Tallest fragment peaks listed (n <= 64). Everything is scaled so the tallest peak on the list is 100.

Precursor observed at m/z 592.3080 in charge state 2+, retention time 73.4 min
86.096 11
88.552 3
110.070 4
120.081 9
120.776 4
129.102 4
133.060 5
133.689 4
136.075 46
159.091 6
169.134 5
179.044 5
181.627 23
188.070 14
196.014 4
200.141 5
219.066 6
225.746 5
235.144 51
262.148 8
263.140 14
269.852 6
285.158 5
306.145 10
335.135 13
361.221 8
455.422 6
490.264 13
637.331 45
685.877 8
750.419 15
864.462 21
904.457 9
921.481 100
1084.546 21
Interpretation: VYGNLFEVSR
How sure: very high, 99%
Modifications: none
Molecular formula: C54H82N14O16
Calculated mass: 1182.6033 Da
Error: -1.6 ppm
Matched intensity: 75%
Bond coverage: 8 of 9
Observed mass: 1182.601 Da
Specificity: one end was not made by the enzyme
Fragment assignments:
| m/z | ion |
|---|---|
| 262.148 | y2 |
| 361.221 | y3 |
| 490.264 | y4 |
| 637.331 | y5 |
| 750.419 | y6 |
| 864.462 | y7 |
| 921.481 | y8 |
| 1084.546 | y9 |
| 263.140 | b2 |
| 904.457 | b8-H2O |
| 235.144 | a2 |
| 285.158 | internal GNL |
| 335.135 | internal YGN |
| 86.096 | immonium L/I |
| 120.081 | immonium F |
| 136.075 | immonium Y |

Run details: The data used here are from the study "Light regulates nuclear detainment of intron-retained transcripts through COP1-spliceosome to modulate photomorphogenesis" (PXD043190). The sample analysed here came from Arabidopsis thaliana. Sample details: genotype: DCS1 overexpression (YFP tag); treatment: immunoprecipitation bait DCS1 (YFP tag). Protease for the digest: trypsin. Fragmentation was carried out by HCD, with Orbitrap Fusion as the instrument.